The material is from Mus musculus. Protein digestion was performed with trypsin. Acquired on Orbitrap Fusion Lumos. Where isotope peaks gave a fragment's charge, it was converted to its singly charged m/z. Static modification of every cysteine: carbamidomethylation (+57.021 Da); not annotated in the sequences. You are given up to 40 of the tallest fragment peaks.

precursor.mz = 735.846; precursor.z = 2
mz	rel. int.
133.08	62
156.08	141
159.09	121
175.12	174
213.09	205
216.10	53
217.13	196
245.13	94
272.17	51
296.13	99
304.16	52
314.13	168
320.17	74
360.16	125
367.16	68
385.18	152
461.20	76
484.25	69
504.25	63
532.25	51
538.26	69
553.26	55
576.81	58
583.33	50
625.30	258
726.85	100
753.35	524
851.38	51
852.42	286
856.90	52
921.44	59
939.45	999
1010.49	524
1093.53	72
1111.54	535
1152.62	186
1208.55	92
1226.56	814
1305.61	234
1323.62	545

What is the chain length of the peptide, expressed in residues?
The peptide has 13 residues.

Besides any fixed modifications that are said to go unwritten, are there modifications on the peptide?
The answer is no.

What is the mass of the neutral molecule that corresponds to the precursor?
The expression (m/z − 1.00728) × 2 evaluates to 1469.677 Da.

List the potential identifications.
FPDTASVQSSFER
P(correct): 99%

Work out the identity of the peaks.
y1 at 175.12, int PD at 213.09, int QS at 216.10, a2 at 217.13, b2 at 245.13, int PDT-H2O at 296.13, y2 at 304.16, int PDT at 314.13, b3 at 360.16, b4 at 461.20, a5 at 504.25, b5 at 532.25, y4 at 538.26, y5 at 625.30, precursor-H2O^2 at 726.85, y6 at 753.35, y7 at 852.42, y8-H2O at 921.44, y8 at 939.45, y9 at 1010.49, y10-H2O at 1093.53, y10 at 1111.54, y11-H2O at 1208.55, y11 at 1226.56, y12-H2O at 1305.61, y12 at 1323.62

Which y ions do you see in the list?
y1, y2, y4, y5, y6, y7, y8, y9, y10, y11 and y12.

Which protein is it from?
SAFB-like transcription modulator (Sltm, Q8CH25), residues 777 to 789.

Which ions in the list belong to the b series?
b2, b3, b4 and b5.

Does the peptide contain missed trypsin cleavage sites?
Count: 0.